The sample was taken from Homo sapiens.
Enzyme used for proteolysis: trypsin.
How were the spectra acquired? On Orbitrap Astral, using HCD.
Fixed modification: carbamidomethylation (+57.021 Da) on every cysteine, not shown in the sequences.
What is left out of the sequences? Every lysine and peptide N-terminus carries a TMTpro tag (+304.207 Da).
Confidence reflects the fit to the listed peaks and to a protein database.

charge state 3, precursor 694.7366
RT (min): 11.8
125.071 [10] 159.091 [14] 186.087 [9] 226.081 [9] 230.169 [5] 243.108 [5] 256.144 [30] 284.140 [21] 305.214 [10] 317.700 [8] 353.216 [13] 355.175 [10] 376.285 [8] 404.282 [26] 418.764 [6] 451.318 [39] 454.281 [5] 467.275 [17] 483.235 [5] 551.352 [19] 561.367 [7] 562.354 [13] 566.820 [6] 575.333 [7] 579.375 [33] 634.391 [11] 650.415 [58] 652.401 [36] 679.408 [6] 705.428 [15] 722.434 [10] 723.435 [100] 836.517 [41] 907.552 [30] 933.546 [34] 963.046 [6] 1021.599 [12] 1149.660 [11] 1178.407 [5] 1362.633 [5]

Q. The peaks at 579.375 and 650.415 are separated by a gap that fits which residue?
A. gap=71.040; residue=alanine (A); residue mass=71.037

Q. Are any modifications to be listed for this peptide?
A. Negative.

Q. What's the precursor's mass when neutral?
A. From (m/z − 1.00728) × 3 we get 2081.188 Da.

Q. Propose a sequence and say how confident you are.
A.
* VFTAIANQPWAQK, 99%

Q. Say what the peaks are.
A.
immonium W: 159.091
AN internal: 186.087
NQ internal: 243.108
PW-CO internal: 256.144
PW internal: 284.140
intact tag: 305.214
PWA internal: 355.175
a(1): 376.285
b(1): 404.282
y(1): 451.318
y(5)++: 467.275
QPWA internal: 483.235
b(2): 551.352
y(2)-H2O: 561.367
y(2)-NH3: 562.354
y(2): 579.375
b(3)-H2O: 634.391
y(3): 650.415
b(3): 652.401
b(4)-H2O: 705.428
b(4): 723.435
b(5): 836.517
b(6): 907.552
y(5): 933.546
b(7): 1021.599
b(8): 1149.660

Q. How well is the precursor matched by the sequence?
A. With a calculated m/z of 694.7379, the error comes to -1.9 ppm.